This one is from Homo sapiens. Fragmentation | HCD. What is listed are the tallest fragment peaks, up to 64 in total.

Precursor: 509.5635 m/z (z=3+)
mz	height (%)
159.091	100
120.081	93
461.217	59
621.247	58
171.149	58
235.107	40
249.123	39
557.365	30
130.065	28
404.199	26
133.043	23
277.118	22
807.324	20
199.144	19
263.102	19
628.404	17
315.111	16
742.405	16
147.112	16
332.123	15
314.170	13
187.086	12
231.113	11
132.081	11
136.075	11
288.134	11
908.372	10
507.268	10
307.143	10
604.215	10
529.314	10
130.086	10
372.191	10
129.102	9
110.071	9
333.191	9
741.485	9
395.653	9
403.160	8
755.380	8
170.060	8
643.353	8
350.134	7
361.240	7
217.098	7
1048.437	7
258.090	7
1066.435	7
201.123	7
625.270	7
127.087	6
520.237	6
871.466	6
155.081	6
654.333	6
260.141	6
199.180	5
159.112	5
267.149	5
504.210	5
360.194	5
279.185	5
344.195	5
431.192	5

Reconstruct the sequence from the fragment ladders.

Precursor: m/z 509.5635; charge: 3+; neutral mass: 1525.669 Da.

The y ladder begins at 19.018 (water plus a proton) and is read from the C-terminus:
y1 147.112: +128.094 = K
y2 307.143: +160.031 = C(+57.02)
y3 404.199: +97.056 = P
y4 461.217: +57.018 = G
y5 621.247: +160.030 = C(+57.02)
y6 807.324: +186.077 = W
y7 908.372: +101.048 = T
y9 1066.435: +158.063 = a gap that could be A + S, or G + T
MH+ minus the last y ion: 460.24 = an unresolved gap

b fragments, read from the N-terminus, starting with one proton (1.007):
b2 199.144: +198.137 = a gap consistent with V + V
b3 314.170: +115.026 = D

Between the cleavages of b 314.170 and y 1066.435, by the precursor mass: 147.08 = F

Result: <gap 198.137>DF<gap 158.063>TWC[Carbamidomethyl]GPC[Carbamidomethyl]K, incomplete where a mass is shown.

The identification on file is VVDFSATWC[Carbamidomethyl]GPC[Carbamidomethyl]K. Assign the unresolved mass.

198.137 Da is VV, whose residues add up to 198.137.
158.063 Da is SA, whose residues add up to 158.069.
The whole peptide comes to 1525.669 Da, against 1525.669 measured.

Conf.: 0.99
Explained peaks: 147.112 -> y1, 307.143 -> y2, 404.199 -> y3, 461.217 -> y4, 231.113 -> y4^2, 621.247 -> y5, 807.324 -> y6, 908.372 -> y7, 1066.435 -> y9, 199.144 -> b2, 314.170 -> b3, 129.102 -> y1-18, 130.086 -> y1-17, 604.215 -> y5-17, 395.653 -> y6-17^2, 171.149 -> a2, 127.087 -> internal GP-28, 155.081 -> internal GP, 217.098 -> internal FS-18, 235.107 -> internal FS, 258.090 -> internal PC[Carbamidomethyl], 263.102 -> internal DF, 288.134 -> internal TW, 315.111 -> internal C[Carbamidomethyl]GP, 332.123 -> internal DFS-18, 350.134 -> internal DFS, 120.081 -> imm(F), 133.043 -> imm(C(cam)), 159.091 -> imm(W)